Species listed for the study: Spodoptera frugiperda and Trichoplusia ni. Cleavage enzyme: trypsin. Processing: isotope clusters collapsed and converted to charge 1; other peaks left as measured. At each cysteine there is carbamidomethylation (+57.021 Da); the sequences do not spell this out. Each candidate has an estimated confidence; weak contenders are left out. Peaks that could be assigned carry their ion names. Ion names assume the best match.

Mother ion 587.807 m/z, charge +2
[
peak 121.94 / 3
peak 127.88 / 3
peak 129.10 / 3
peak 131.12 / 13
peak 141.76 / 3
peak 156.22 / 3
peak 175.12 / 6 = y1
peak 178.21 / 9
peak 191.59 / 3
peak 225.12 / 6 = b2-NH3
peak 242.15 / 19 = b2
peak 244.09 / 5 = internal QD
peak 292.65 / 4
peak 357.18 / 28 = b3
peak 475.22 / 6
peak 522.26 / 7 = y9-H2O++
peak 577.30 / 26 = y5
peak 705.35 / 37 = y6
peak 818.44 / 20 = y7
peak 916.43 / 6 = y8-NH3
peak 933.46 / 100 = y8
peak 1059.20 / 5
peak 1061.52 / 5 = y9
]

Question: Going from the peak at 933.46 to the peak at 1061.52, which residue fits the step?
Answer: The interval measures 128.06 and matches glutamine (Q), residue mass 128.06.

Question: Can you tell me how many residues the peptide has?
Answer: It contains 10 residues.

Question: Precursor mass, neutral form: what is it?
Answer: The calculation (m/z − 1.00728) × 2 returns 1173.599 Da.

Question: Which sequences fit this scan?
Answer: LQDIQSTVDR [near certain]